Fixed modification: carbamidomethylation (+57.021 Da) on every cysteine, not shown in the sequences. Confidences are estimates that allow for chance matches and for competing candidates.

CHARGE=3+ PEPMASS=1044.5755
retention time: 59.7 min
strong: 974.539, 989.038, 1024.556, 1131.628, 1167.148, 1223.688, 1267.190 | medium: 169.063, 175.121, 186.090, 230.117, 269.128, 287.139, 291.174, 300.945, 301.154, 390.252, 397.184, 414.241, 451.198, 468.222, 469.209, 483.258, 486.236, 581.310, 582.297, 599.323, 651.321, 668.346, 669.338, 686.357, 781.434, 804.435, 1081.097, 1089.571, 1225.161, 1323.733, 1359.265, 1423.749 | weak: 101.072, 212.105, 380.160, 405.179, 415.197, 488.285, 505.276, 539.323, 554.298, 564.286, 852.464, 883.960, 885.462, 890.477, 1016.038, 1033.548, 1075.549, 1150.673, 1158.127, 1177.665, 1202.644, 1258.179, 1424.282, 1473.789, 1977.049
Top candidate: GQTQALSIATLAPLGEHQIIDGLGLEDSKR
ID confidence: almost certain
PTMs: none
Formula: C135H227N39O46
Monoisotopic mass: 3130.6622 Da
Precursor mass error: +13.5 ppm
Bonds covered: 19 of 29
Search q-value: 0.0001
Protein match: Polyribonucleotide nucleotidyltransferase (pnp, A0AAW9JXG9)
Species: Carnobacterium maltaromaticum
Observed mass: 3130.705 Da
Annotated peaks:
101.072: Imm-Q
169.063: b2-NH3+
175.121: y1+
186.090: b2+
212.105: int(QT-H2O)
230.117: int(QT)
269.128: b3-H2O+
287.139: b3+
301.154: int(TQA)
390.252: y3+
397.184: b4-H2O+
414.241: int(TQAL)
415.197: b4+
468.222: b5-H2O+
469.209: b5-NH3+
486.236: b5+
505.276: y4+
581.310: b6-H2O+
582.297: b6-NH3+
599.323: b6+
668.346: b7-H2O+
669.338: b7-NH3+
686.357: b7+
781.434: b8-H2O+
804.435: y7+
852.464: b9-H2O+
883.960: y16++
974.539: y9+
989.038: y18++
1016.038: y19-NH3++
1024.556: y19++
1081.097: y20++
1089.571: y10+
1131.628: y21++
1158.127: y22-H2O++
1167.148: y22++
1202.644: y11+
1223.688: y23++
1258.179: y24-H2O++
1267.190: y24++
1323.733: y25++
1359.265: y26++
1977.049: y18+

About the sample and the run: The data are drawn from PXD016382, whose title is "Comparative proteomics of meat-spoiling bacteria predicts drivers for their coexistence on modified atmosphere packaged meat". Experimental condition: material: bacterial cells; medium: meat simulation medium; time: exponential growth phase. Proteins were proteolysed with trypsin. Instrument: Q Exactive HF-X (fragmentation by HCD).